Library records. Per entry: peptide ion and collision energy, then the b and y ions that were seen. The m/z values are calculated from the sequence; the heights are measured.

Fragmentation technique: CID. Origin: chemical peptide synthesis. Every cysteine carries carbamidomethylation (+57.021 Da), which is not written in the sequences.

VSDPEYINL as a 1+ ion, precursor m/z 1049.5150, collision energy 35
302.13 (I=0.01) [b3+]
359.23 (I=0.01) [y3+]
399.19 (I=0.01) [b4+]
522.29 (I=0.02) [y4+]
528.23 (I=0.02) [b5+]
651.33 (I=0.01) [y5+]
691.29 (I=0.20) [b6+]
748.39 (I=0.26) [y6+]
804.38 (I=1.00) [b7+]
863.41 (I=0.07) [y7+]
918.42 (I=0.28) [b8+]
950.45 (I=0.01) [y8+]

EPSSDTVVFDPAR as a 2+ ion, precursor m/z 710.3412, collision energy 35
227.10 (I=0.01) [b2+]
246.16 (I=0.01) [y2+]
314.13 (I=0.03) [b3+]
343.21 (I=0.76) [y3+]
401.17 (I=0.01) [b4+]
402.22 (I=0.01) [y7++]
458.24 (I=0.66) [y4+]
510.26 (I=0.01) [y9++]
516.19 (I=0.01) [b5+]
597.29 (I=0.06) [y11++]
605.30 (I=1.00) [y5+]
617.24 (I=0.02) [b6+]
704.37 (I=0.93) [y6+]
716.31 (I=0.01) [b7+]
803.44 (I=0.26) [y7+]
815.38 (I=0.06) [b8+]
904.49 (I=0.25) [y8+]
962.45 (I=0.04) [b9+]
1019.52 (I=0.09) [y9+]
1077.47 (I=0.15) [b10+]
1106.55 (I=0.03) [y10+]
1174.53 (I=0.01) [b11+]
1193.58 (I=0.04) [y11+]
1245.56 (I=0.02) [b12+]

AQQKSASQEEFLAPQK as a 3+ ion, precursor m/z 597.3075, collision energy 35
200.10 (I=0.07) [b2+]
222.13 (I=0.01) [y4++]
272.15 (I=0.01) [b5++]
275.17 (I=0.02) [y2+]
328.16 (I=0.04) [b3+]
352.21 (I=0.04) [y6++]
372.22 (I=0.55) [y3+]
415.21 (I=0.05) [b8++]
416.73 (I=0.03) [y7++]
443.26 (I=0.97) [y4+]
456.26 (I=0.05) [b4+]
479.73 (I=0.25) [b9++]
481.25 (I=0.05) [y8++]
543.29 (I=0.02) [b5+]
544.25 (I=0.57) [b10++]
545.28 (I=0.11) [y9++]
556.35 (I=0.35) [y5+]
588.80 (I=0.32) [y10++]
614.33 (I=0.08) [b6+]
617.79 (I=0.35) [b11++]
624.32 (I=0.02) [y11++]
667.83 (I=0.03) [y12++]
674.33 (I=1.00) [b12++]
701.36 (I=0.21) [b7+]
703.41 (I=0.40) [y6+]
709.85 (I=0.72) [b13++]
731.88 (I=0.08) [y13++]
758.38 (I=0.04) [b14++]
795.91 (I=0.49) [y14++]
822.40 (I=0.26) [b15++]
829.42 (I=0.06) [b8+]
832.46 (I=0.17) [y7+]
958.46 (I=0.03) [b9+]
961.50 (I=0.09) [y8+]
1087.50 (I=0.03) [b10+]
1089.56 (I=0.01) [y9+]
1234.57 (I=0.01) [b11+]
1347.65 (I=0.01) [b12+]
1418.69 (I=0.01) [b13+]

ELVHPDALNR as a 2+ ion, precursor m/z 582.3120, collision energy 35
175.12 (I=0.01) [y1+]
243.13 (I=0.04) [b2+]
289.16 (I=0.01) [y2+]
342.20 (I=0.01) [b3+]
343.19 (I=0.02) [y6++]
346.17 (I=0.01) [b6++]
402.25 (I=0.01) [y3+]
411.71 (I=0.31) [y7++]
461.25 (I=0.30) [y8++]
473.28 (I=0.15) [y4+]
479.26 (I=0.28) [b4+]
495.26 (I=0.01) [b9++]
517.79 (I=0.05) [y9++]
576.31 (I=0.01) [b5+]
588.31 (I=0.02) [y5+]
685.36 (I=1.00) [y6+]
691.34 (I=0.05) [b6+]
762.38 (I=0.01) [b7+]
822.42 (I=0.20) [y7+]
875.46 (I=0.01) [b8+]
921.49 (I=0.03) [y8+]
989.51 (I=0.02) [b9+]
1034.57 (I=0.01) [y9+]

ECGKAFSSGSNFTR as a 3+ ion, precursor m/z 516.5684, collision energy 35
175.12 (I=0.11) [y1+]
212.12 (I=0.03) [y3++]
238.10 (I=0.02) [b4++]
269.14 (I=0.07) [y4++]
276.17 (I=0.38) [y2+]
290.08 (I=0.06) [b2+]
312.66 (I=0.26) [y5++]
341.17 (I=0.34) [y6++]
347.10 (I=0.04) [b3+]
347.15 (I=0.04) [b6++]
384.69 (I=0.52) [y7++]
390.67 (I=0.03) [b7++]
423.24 (I=0.89) [y3+]
428.20 (I=0.40) [y8++]
434.19 (I=0.08) [b8++]
462.70 (I=0.05) [b9++]
475.20 (I=0.08) [b4+]
501.74 (I=0.11) [y9++]
537.25 (I=1.00) [y10++]
537.28 (I=1.00) [y4+]
546.23 (I=0.07) [b5+]
563.24 (I=0.03) [b11++]
601.30 (I=0.07) [y11++]
624.31 (I=0.64) [y5+]
629.81 (I=0.98) [y12++]
636.77 (I=0.10) [b12++]
681.33 (I=0.93) [y6+]
687.29 (I=0.04) [b13++]
693.30 (I=0.05) [b6+]
709.83 (I=0.03) [y13++]
768.36 (I=0.40) [y7+]
780.33 (I=0.05) [b7+]
855.40 (I=0.17) [y8+]
867.37 (I=0.02) [b8+]
924.39 (I=0.01) [b9+]
1002.46 (I=0.01) [y9+]
1011.42 (I=0.01) [b10+]
1073.50 (I=0.01) [y10+]

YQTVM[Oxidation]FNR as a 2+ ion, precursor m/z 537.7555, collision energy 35
175.12 (I=0.01) [y1+]
289.16 (I=0.03) [y2+]
292.13 (I=0.37) [b2+]
292.14 (I=0.37) [y4++]
341.67 (I=0.01) [y5++]
392.19 (I=0.01) [y6++]
393.18 (I=0.06) [b3+]
436.23 (I=0.07) [y3+]
456.22 (I=0.04) [y7++]
492.25 (I=0.03) [b4+]
583.27 (I=0.17) [y4+]
639.28 (I=0.02) [b5+]
682.33 (I=0.16) [y5+]
783.38 (I=1.00) [y6+]
786.35 (I=0.01) [b6+]
900.39 (I=0.02) [b7+]
911.44 (I=0.01) [y7+]

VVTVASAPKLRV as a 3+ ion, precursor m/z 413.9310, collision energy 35
199.14 (I=0.07) [b2+]
274.19 (I=0.01) [y2+]
300.19 (I=0.01) [b3+]
306.71 (I=0.01) [y5++]
342.23 (I=0.02) [y6++]
385.75 (I=0.01) [y7++]
387.27 (I=0.01) [y3+]
399.26 (I=0.01) [b4+]
421.27 (I=0.02) [y8++]
427.26 (I=0.01) [b9++]
470.30 (I=0.01) [b5+]
470.80 (I=0.04) [y9++]
515.37 (I=0.01) [y4+]
521.32 (I=1.00) [y10++]
557.33 (I=0.01) [b6+]
561.85 (I=0.01) [b11++]
570.86 (I=0.03) [y11++]
612.42 (I=0.01) [y5+]
683.46 (I=0.01) [y6+]
770.49 (I=0.01) [y7+]
841.53 (I=0.01) [y8+]
853.51 (I=0.01) [b9+]

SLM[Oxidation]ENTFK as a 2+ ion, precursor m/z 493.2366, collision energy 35
147.11 (I=0.02) [y1+]
201.12 (I=0.16) [b2+]
294.18 (I=0.04) [y2+]
348.16 (I=0.03) [b3+]
393.18 (I=0.44) [y6++]
395.23 (I=0.04) [y3+]
449.72 (I=0.12) [y7++]
477.20 (I=0.03) [b4+]
509.27 (I=0.05) [y4+]
591.24 (I=0.02) [b5+]
638.31 (I=0.25) [y5+]
692.29 (I=0.03) [b6+]
785.35 (I=1.00) [y6+]
839.36 (I=0.03) [b7+]
898.43 (I=0.01) [y7+]

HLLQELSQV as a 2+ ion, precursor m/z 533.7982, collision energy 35
246.14 (I=0.12) [y2+]
251.15 (I=0.01) [b2+]
311.17 (I=0.03) [b5++]
333.18 (I=0.34) [y3+]
364.23 (I=0.04) [b3+]
367.71 (I=0.42) [b6++]
411.23 (I=0.49) [b7++]
446.26 (I=0.08) [y4+]
475.26 (I=0.53) [b8++]
492.29 (I=0.15) [b4+]
575.30 (I=0.08) [y5+]
621.34 (I=0.28) [b5+]
703.36 (I=0.03) [y6+]
734.42 (I=1.00) [b6+]
816.45 (I=0.01) [y7+]
821.45 (I=0.30) [b7+]
929.53 (I=0.01) [y8+]
949.51 (I=0.19) [b8+]

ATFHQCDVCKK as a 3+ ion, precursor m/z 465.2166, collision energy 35
138.11 (I=0.01) [y2++]
147.11 (I=0.01) [y1+]
173.09 (I=0.04) [b2+]
218.12 (I=0.01) [y3++]
229.11 (I=0.01) [b4++]
267.66 (I=0.08) [y4++]
275.21 (I=0.01) [y2+]
293.14 (I=0.01) [b5++]
320.16 (I=0.01) [b3+]
325.17 (I=0.01) [y5++]
373.16 (I=0.01) [b6++]
405.19 (I=0.02) [y6++]
430.67 (I=0.02) [b7++]
435.24 (I=0.07) [y3+]
457.22 (I=0.01) [b4+]
469.22 (I=0.01) [y7++]
480.21 (I=0.01) [b8++]
534.31 (I=0.04) [y4+]
537.74 (I=0.27) [y8++]
560.22 (I=0.01) [b9++]
585.28 (I=0.01) [b5+]
611.28 (I=1.00) [y9++]
624.27 (I=0.02) [b10++]
649.33 (I=0.03) [y5+]
661.80 (I=0.18) [y10++]
745.31 (I=0.01) [b6+]
809.36 (I=0.01) [y6+]
860.34 (I=0.03) [b7+]
937.42 (I=0.02) [y7+]
959.40 (I=0.01) [b8+]
1074.48 (I=0.01) [y8+]
1119.43 (I=0.01) [b9+]

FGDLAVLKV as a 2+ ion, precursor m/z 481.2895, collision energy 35
205.10 (I=0.15) [b2+]
246.18 (I=0.37) [y2+]
265.19 (I=0.01) [y5++]
320.12 (I=0.38) [b3+]
321.73 (I=0.01) [y6++]
359.27 (I=0.40) [y3+]
379.24 (I=0.01) [y7++]
422.75 (I=0.89) [b8++]
433.21 (I=0.30) [b4+]
458.33 (I=0.57) [y4+]
504.25 (I=0.34) [b5+]
529.37 (I=0.67) [y5+]
603.31 (I=0.52) [b6+]
642.45 (I=0.19) [y6+]
716.40 (I=1.00) [b7+]
757.48 (I=0.32) [y7+]
814.50 (I=0.21) [y8+]
844.49 (I=0.37) [b8+]

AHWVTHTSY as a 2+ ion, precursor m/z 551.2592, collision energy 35
182.08 (I=0.05) [y1+]
209.10 (I=0.60) [b2+]
247.63 (I=0.01) [b4++]
254.11 (I=0.01) [y4++]
269.11 (I=0.09) [y2+]
298.15 (I=0.01) [b5++]
366.68 (I=0.05) [b6++]
370.16 (I=0.05) [y3+]
395.18 (I=0.37) [b3+]
417.21 (I=0.28) [b7++]
447.21 (I=0.03) [y7++]
460.72 (I=0.45) [b8++]
494.25 (I=0.13) [b4+]
507.22 (I=0.14) [y4+]
515.74 (I=0.19) [y8++]
595.30 (I=0.05) [b5+]
608.27 (I=0.14) [y5+]
707.34 (I=0.24) [y6+]
732.36 (I=0.11) [b6+]
833.41 (I=0.11) [b7+]
893.42 (I=1.00) [y7+]
920.44 (I=0.02) [b8+]
1030.47 (I=0.01) [y8+]